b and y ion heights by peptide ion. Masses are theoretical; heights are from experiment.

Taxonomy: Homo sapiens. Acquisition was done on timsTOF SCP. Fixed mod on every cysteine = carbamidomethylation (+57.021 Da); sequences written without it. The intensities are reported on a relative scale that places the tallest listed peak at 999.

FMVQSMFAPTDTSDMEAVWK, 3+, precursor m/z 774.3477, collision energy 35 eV
279.116 999 b2
333.192 367 y2
503.298 190 y4
533.747 259 y9++
690.311 309 y12++
724.316 151 b6
942.421 172 b8
1066.487 230 y9
1379.615 338 y12

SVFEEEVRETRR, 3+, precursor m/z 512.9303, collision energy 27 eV
408.744 250 y6++
463.219 197 b4
473.265 306 y7++
537.786 367 y8++
553.262 232 b9++
592.261 223 b5
602.307 458 y9++
675.842 999 y10++
681.836 376 b11++
725.376 426 y11++

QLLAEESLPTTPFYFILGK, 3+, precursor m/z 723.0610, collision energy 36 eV
242.150 451 b2
355.234 727 b3
430.302 405 y4
492.781 999 y8++
555.314 676 b5
740.434 159 y6
771.388 589 b7
884.472 271 b8
887.503 405 y7
984.555 343 y8

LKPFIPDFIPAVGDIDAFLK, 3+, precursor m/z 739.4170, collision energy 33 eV
242.186 480 b2
260.197 265 y2
486.307 269 b4
536.315 496 b9++
573.314 999 y11++
593.329 446 y5
599.392 196 b5
669.895 361 b12++
706.413 396 y6
811.471 304 b7
812.461 173 b15++
821.440 307 y7
878.462 230 y8
958.540 184 b8
977.530 269 y9
988.032 388 y18++
1048.567 127 y10
1071.624 261 b9
1145.620 150 y11
1239.714 35 b11

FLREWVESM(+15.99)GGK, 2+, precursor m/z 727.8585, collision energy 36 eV
261.156 800 y3
408.191 680 y4
417.261 411 b3
495.223 333 y5
546.303 340 b4
624.266 503 y6
723.334 198 y7
732.383 411 b5
831.451 999 b6
960.494 326 b7
1038.456 298 y9
1047.526 234 b8
1251.583 71 b10

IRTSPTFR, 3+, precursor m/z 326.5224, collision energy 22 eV
322.187 531 y2
371.240 474 b3
423.235 559 y3
432.738 553 y7++
458.272 446 b4
520.288 999 y4

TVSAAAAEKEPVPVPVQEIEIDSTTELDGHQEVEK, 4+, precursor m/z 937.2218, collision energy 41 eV
415.224 515 b9++
430.230 469 b5
479.746 931 b10++
501.267 726 b6
504.266 741 y4
528.272 764 b11++
577.806 825 b12++
626.333 681 b13++
632.325 575 y5
642.807 484 y11++
675.867 999 b14++
693.331 651 y12++
701.346 538 b8
736.847 779 y13++
769.384 363 y6
794.360 818 y14++
826.405 424 y7
829.441 401 b9
850.902 711 y15++
941.432 636 y8
958.484 674 b10
971.966 900 y17++
1036.487 197 y18++
1100.516 885 y19++
1137.597 242 b22++
1154.605 923 b12
1198.577 749 y21++
1296.637 726 y23++
1346.172 447 y24++
1350.726 719 b14

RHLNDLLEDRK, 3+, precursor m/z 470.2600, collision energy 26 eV
261.151 382 b4++
294.167 276 b2
303.214 243 y2
318.664 999 b5++
375.206 264 b6++
407.251 243 b3
418.241 720 y3
444.743 293 y7++
521.294 151 b4
547.283 492 y4
553.783 302 b9++
558.306 311 y9++
636.321 590 b5
660.367 545 y5
749.405 602 b6
773.452 329 y6
862.489 160 b7
888.479 95 y7
1002.521 279 y8
1106.559 41 b9

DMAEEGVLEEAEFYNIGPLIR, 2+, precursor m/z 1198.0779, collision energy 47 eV
555.361 999 y5
576.197 885 b5
633.218 291 b6
668.445 923 y6
732.287 708 b7
974.414 759 b9
1103.456 114 b10
1174.493 999 b11
1292.700 594 y11

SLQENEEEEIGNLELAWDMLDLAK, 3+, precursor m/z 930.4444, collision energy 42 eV
201.123 705 b2
329.182 589 b3
331.234 728 y3
446.261 248 y4
458.225 658 b4
559.345 503 y5
572.267 426 b5
588.310 968 y10++
690.385 534 y6
701.310 627 b6
805.412 999 y7
830.353 403 b7
959.395 480 b8
991.492 465 y8
1062.529 349 y9
1088.438 503 b9
1175.613 488 y10
1304.656 294 y11
1372.586 147 b12